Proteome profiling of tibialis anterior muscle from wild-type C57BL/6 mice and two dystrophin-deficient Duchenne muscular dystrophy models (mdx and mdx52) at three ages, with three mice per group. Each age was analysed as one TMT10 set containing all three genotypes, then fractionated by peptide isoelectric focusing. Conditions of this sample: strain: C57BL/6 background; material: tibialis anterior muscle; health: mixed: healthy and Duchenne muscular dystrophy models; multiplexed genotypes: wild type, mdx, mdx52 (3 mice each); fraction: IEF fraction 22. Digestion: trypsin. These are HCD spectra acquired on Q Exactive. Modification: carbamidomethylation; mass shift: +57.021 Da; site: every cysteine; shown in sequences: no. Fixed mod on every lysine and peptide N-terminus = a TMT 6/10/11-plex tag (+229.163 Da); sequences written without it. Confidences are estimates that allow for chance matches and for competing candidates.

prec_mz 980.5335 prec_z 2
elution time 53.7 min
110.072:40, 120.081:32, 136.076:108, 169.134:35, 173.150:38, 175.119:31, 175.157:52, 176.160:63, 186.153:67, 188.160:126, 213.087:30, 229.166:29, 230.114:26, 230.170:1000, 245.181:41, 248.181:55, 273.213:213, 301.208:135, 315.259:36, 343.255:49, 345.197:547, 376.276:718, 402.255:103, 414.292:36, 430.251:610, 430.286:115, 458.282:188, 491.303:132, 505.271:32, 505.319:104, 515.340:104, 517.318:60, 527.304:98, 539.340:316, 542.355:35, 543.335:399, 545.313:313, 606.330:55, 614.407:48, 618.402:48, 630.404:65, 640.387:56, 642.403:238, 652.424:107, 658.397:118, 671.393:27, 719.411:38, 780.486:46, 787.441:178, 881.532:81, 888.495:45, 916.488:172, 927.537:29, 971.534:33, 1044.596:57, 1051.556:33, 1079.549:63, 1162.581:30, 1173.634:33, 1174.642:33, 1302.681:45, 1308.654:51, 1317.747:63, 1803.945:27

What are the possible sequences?
DLSIEEYTQIYK (highly likely)

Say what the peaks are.
230.170  whole tag
376.276  y1
345.197  b1
539.340  y2
545.313  b3
458.282  b2
787.441  b5
916.488  b6
658.397  b4
430.286  a2
136.076  immonium Y
652.424  y3
527.304  b3-H2O
881.532  y5
630.404  a4
1079.549  b7
517.318  a3
1044.596  y6
640.387  b4-H2O
1308.654  b9
780.486  y4
888.495  a6
1302.681  y8
1051.556  a7
1174.642  y7 isotope
971.534  precursor-H2O 2+
1173.634  y7
1162.581  b8-H2O
230.114  internal TQ
Probably co-isolated: AEIVPVTTTVLDDK, 2+, precursor 980.07. Ions: b2 430.251, y2 491.303, b3 543.335, y3 606.330, b4 642.403, y4 719.411, y10 1317.747